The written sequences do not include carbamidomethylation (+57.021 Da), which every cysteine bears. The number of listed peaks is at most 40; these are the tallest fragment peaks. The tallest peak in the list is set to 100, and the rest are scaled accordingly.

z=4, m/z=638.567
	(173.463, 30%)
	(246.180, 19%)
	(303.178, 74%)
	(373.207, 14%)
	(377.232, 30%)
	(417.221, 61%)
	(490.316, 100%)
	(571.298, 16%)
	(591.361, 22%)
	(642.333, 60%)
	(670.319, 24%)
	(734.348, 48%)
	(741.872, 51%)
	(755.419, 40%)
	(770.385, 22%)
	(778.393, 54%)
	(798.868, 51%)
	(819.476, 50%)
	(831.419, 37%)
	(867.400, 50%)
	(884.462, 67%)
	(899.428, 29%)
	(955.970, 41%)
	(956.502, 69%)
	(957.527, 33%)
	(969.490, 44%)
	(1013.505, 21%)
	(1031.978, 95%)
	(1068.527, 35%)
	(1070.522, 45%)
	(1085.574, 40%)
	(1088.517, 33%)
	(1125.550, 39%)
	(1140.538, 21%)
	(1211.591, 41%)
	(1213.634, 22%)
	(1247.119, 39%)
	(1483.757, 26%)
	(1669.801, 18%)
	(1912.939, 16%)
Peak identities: 246.18 is y2 +VK; 377.23 is z3 +FVK; 490.32 is z4 +L; 591.36 is z5 +T; 819.48 is z7 +DI; 1085.57 is z9 +EH; 1213.63 is z10 +Q; 741.87 is z13^2 +DPG; 770.39 is z14^2 +G; 899.43 is z16^2 +EE; 955.97 is z17^2 +L; 1068.53 is z20^2 +GPA; 1125.55 is z21^2 +N; 303.18 is c2 +RE; 417.22 is c3 +N; 571.30 is c5 +GP; 642.33 is c6 +A; 755.42 is c7 +L; 884.46 is c8 +E; 1013.51 is c9 +E; 1070.52 is c10 +G; 670.32 is c13^2 +DPG; 734.35 is c14^2 +Q; 798.87 is c15^2 +E; 867.40 is c16^2 +H; 1031.98 is c19^2 +DIT; 1088.52 is c20^2 +L; 1211.59 is c22^2 +FV; 1669.80 is z15+H
Putative peptide: RENGPALEEGDPGQEHDITLFVK [0.99]
Molecular formula: C110H171N31O39
Calculated monoisotopic mass: 2550.2350 Da
Explained intensity: 76%
Bonds covered: 16 of 22
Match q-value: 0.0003
Order not fixed by the main ion series: R1-E2, G4-P5, D11-G13, D17-I18, F21-V22

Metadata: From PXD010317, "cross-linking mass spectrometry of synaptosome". The biological source of the sample is Mus musculus. Cross-linking mass spectrometry with the MS-cleavable cross-linker DSSO was used to map protein-protein interactions and complex architecture in synaptosome and microsome fractions from mouse hippocampus and cerebellum. Each preparation was fractionated by strong cation exchange and the later, higher-charged fractions were analysed by LC-MS. The digesting enzyme was trypsin. Measured on LTQ Orbitrap Elite (ETD).